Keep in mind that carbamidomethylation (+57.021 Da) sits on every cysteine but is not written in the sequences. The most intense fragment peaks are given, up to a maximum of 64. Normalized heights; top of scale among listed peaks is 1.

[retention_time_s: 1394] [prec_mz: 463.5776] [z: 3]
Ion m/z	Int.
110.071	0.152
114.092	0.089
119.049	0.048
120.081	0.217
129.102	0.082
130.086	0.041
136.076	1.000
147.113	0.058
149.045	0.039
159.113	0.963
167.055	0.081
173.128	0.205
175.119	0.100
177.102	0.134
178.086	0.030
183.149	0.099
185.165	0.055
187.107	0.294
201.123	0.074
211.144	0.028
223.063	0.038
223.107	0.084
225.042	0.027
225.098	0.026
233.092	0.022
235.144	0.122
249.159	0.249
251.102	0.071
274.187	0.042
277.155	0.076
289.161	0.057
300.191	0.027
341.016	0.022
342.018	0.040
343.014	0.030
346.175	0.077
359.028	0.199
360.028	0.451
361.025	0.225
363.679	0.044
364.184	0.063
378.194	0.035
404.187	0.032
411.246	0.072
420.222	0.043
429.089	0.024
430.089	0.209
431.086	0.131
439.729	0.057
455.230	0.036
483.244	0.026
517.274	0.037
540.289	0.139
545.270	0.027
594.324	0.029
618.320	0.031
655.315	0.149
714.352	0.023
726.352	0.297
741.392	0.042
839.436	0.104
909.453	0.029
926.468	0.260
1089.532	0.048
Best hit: SVIYSLADEHVR
Confidence in the match: high, 99%
Chemical formula: C61H97N17O20
Precursor mass error: +1.0 ppm
Backbone bonds with an ion: 10 of 11
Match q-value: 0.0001
Protein match: Transcriptional regulator, ArsR family (ziaR, C7GFJ5)
Protein positions: 96-107
Measured neutral mass: 1387.711 Da
Order not fixed by the main ion series: S1-V2
Peak identities:
175.119  y1
274.187  y2
411.246  y3
540.289  y4
655.315  y5
726.352  y6
363.679  y6++
839.436  y7
420.222  y7++
926.468  y8
1089.532  y9
545.270  y9++
187.107  b2
300.191  b3
159.113  a2
173.128  internal SL-CO
201.123  internal SL
223.107  internal YS-CO
233.092  internal YS-H2O
249.159  internal IY-CO
251.102  internal YS
277.155  internal IY
346.175  internal IYS-H2O
364.184  internal IYS
110.071  immonium H
136.076  immonium Y

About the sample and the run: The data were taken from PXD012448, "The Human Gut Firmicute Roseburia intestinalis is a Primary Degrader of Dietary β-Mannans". Sample source (organism): Roseburia intestinalis L1-82. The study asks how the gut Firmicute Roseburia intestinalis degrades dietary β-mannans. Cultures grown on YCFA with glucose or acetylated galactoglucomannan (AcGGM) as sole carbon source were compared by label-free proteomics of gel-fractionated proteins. Conditions of this sample: strain: L1-82; genome: PRJNA30005; medium: YCFA with 0.5% glucose; time: mid-exponential phase. The protease used was trypsin. The instrument was Q Exactive, and the fragmentation method was HCD.